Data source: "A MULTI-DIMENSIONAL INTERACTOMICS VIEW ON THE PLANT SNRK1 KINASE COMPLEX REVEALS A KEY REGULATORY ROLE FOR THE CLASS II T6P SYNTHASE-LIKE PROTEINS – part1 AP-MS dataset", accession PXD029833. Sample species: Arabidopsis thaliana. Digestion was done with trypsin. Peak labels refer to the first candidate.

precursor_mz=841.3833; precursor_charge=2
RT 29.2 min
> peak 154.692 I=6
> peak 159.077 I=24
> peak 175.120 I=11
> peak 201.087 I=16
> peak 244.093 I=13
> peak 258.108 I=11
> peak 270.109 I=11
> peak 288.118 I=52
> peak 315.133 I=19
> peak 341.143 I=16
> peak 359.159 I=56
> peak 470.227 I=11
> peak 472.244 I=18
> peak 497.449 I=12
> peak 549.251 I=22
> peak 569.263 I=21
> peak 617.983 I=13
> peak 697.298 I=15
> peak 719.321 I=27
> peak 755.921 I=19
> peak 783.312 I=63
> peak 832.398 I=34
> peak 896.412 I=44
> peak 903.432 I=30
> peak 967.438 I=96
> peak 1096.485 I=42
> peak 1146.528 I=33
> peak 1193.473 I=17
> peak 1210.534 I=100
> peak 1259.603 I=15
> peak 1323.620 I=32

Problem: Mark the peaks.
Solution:
159.077 → b_2
201.087 → internal EA
244.093 → internal NE
258.108 → internal GEA
270.109 → b_3-H2O
288.118 → b_3
315.133 → internal NEA
341.143 → b_4-H2O
359.159 → b_4
472.244 → b_5
549.251 → y_5
569.263 → b_6-NH3
719.321 → y_7-CH4SO
783.312 → y_7
896.412 → y_8
967.438 → y_9
1096.485 → y_10
1146.528 → y_11-CH4SO
1210.534 → y_11
1323.620 → y_12

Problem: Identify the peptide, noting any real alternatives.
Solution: TGEALNEALSM[+15.9949]SDAEK
Probability: 0.99

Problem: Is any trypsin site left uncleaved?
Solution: Zero missed sites.

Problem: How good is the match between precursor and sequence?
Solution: Compared with the calculated m/z (841.3829), the error amounts to +0.5 ppm.